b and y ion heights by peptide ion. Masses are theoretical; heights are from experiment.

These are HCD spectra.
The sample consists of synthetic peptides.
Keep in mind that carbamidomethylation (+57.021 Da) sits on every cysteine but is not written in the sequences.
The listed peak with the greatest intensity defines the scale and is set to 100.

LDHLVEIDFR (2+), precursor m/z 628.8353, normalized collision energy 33
{175.119, 12} [y1], {229.118, 5} [b2]
{322.187, 100} [y2], {366.177, 87} [b3]
{437.214, 6} [y3], {479.261, 26} [b4]
{514.780, 42} [y8(2+)], {550.298, 14} [y4]
{572.293, 10} [y9(2+)], {578.330, 12} [b5]
{679.341, 42} [y5], {707.372, 12} [b6]
{778.409, 97} [y6], {820.456, 2} [b7]
{891.493, 54} [y7], {935.483, 5} [b8]
{1028.552, 5} [y8], {1143.579, 1} [y9]

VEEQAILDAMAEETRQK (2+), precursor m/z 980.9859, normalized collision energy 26
{557.257, 60} [b5], {670.341, 40} [b6]
{790.405, 20} [y6], {802.409, 40} [y14(2+)]
{861.442, 40} [y7], {866.930, 40} [y15(2+)]
{898.452, 20} [b8], {992.483, 20} [y8]
{1063.520, 60} [y9], {1178.547, 80} [y10]
{1291.631, 100} [y11], {1404.715, 40} [y12]

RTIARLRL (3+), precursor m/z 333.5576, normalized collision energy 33
{132.102, 11} [y1], {186.124, 5} [b3(2+)]
{258.156, 83} [b2], {288.203, 88} [y2]
{299.693, 81} [b5(2+)], {314.716, 55} [y5(2+)]
{356.235, 46} [b6(2+)], {371.240, 100} [b3]
{401.287, 67} [y3], {421.782, 92} [y7(2+)]
{442.277, 53} [b4], {628.425, 10} [y5]
{711.462, 8} [b6]

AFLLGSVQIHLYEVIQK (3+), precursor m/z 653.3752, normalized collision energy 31
{147.113, 7} [y1], {219.113, 70} [b2]
{275.171, 11} [y2], {332.197, 42} [b3]
{388.255, 9} [y3], {445.281, 2} [b4]
{487.324, 7} [y4], {515.290, 5} [y8(2+)]
{571.832, 3} [y9(2+)], {616.366, 4} [y5]
{635.861, 6} [y10(2+)], {685.396, 8} [y11(2+)]
{728.912, 12} [y12(2+)], {736.401, 2} [b13(2+)]
{757.422, 100} [y13(2+)], {779.430, 11} [y6]
{813.964, 68} [y14(2+)], {870.506, 35} [y15(2+)]
{892.514, 11} [y7], {1029.573, 23} [y8]
{1142.657, 9} [y9], {1270.715, 5} [y10]
{1369.784, 1} [y11], {1513.837, 1} [y13]

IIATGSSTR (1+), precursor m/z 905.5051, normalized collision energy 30
{175.119, 100} [y1], {227.175, 28} [b2]
{276.167, 18} [y2], {298.213, 17} [b3]
{363.199, 11} [y3], {399.260, 17} [b4]
{507.252, 26} [y5], {608.300, 12} [y6]
{679.337, 15} [y7]

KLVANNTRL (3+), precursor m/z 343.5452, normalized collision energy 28
{132.102, 16} [y1], {195.129, 2} [y3(2+)]
{242.186, 24} [b2], {288.203, 35} [y2]
{341.255, 100} [b3], {389.251, 71} [y3]
{412.292, 59} [b4], {503.294, 60} [y4]
{526.335, 13} [b5], {617.337, 11} [y5]
{688.374, 3} [y6]

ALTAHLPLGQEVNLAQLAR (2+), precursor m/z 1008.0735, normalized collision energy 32
{175.119, 3} [y1], {185.128, 2} [b2]
{246.156, 1} [y2], {286.176, 4} [b3]
{357.213, 2} [b4], {359.240, 1} [y3]
{487.299, 2} [y4], {494.272, 47} [b5]
{558.336, 2} [y5], {607.356, 41} [b6]
{671.420, 1} [y6], {704.409, 1} [b7]
{704.899, 3} [y13(2+)], {761.441, 2} [y14(2+)]
{785.463, 3} [y7], {817.493, 2} [b8]
{829.970, 3} [y15(2+)], {884.531, 4} [y8]
{1013.574, 3} [y9], {1141.632, 2} [y10]
{1198.654, 8} [y11], {1311.738, 3} [y12]
{1408.791, 100} [y13], {1521.875, 13} [y14]
{1658.934, 2} [y15]

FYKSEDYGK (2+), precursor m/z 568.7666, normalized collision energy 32
{147.113, 14} [y1], {204.134, 23} [y2]
{311.139, 12} [b2], {367.198, 51} [y3]
{413.701, 33} [y7(2+)], {439.234, 3} [b3]
{482.225, 14} [y4], {495.232, 24} [y8(2+)]
{526.266, 4} [b4], {611.267, 11} [y5]
{698.299, 100} [y6], {770.336, 13} [b6]
{826.394, 100} [y7], {989.457, 23} [y8]